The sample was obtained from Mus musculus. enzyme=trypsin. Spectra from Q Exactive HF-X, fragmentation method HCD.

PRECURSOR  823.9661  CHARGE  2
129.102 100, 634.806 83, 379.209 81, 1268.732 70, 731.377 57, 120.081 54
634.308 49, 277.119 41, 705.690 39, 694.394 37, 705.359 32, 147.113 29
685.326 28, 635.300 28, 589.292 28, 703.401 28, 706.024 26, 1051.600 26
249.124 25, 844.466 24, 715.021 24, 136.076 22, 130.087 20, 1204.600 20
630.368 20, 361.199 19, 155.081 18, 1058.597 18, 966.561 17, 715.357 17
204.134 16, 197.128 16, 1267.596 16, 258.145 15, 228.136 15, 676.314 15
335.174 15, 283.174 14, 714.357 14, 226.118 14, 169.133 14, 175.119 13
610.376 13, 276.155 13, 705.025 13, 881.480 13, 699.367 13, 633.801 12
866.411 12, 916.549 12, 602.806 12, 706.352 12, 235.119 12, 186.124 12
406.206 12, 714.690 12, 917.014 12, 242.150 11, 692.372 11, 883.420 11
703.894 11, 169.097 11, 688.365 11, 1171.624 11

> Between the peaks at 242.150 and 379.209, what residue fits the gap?
The two peaks differ by 137.059; this matches histidine (H), residue mass 137.059.

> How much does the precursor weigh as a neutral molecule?
Using (m/z − 1.00728) × 2, the mass is 1645.918 Da.

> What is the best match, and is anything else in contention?
LQHPLTILPIDQMK
Estimated confidence: secure

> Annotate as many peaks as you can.
129.10 y1-H2O, 130.09 y1-NH3, 147.11 y1, 242.15 b2, 361.20 b3-H2O, 379.21 b3, 406.21 y3, 694.39 y12-H2O^2+, 703.40 y12^2+, 714.36 y6-NH3, 731.38 y6, 844.47 y7, 916.55 b8, 1058.60 y9, 1268.73 y11